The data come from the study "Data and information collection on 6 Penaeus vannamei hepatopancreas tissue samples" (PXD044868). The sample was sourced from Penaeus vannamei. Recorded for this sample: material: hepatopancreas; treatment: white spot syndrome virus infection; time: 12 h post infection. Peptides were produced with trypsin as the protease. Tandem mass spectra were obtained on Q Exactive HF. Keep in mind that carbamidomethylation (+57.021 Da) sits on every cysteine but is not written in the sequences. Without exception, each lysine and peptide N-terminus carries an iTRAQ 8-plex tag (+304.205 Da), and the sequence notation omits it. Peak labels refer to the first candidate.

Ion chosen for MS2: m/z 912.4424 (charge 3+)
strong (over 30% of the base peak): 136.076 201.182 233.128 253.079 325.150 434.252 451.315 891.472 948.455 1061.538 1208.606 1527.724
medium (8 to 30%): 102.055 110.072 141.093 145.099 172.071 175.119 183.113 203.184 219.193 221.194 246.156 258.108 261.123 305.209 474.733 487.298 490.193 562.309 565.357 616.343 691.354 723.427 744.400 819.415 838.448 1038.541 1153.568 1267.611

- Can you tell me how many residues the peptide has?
  The peptide has 19 residues.

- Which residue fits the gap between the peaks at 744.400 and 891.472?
  Between the peaks lies a gap of 147.072, matching phenylalanine (F), for which the residue mass is 147.068.

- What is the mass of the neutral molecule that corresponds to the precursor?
  2734.305 Da, where the mass equals 3 times (m/z − 1.00728).

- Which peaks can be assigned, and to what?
  175.119 = y1 +R, 246.156 = y2 +A, 487.298 = y4 +QI, 616.343 = y5 +E, 744.400 = y6 +Q, 891.472 = y7 +F, 1038.541 = y8 +F, 1153.568 = y9 +D, 1267.611 = y10 +N, 1527.724 = y12 +PY, 434.252 = b1 +E, 562.309 = b2 +Q, 691.354 = b3 +E, 819.415 = b4 +Q, 948.455 = b5 +E, 1061.538 = b6 +L, 1208.606 = b7 +F, 233.128 = int. PY-CO, 258.108 = int. QE, 261.123 = int. PY, 490.193 = int. PYND, 102.055 = imm. E, 136.076 = imm. Y

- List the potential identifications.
  EQEQELFPYNDFFQEQIAR (almost certain)

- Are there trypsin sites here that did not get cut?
  Zero missed sites.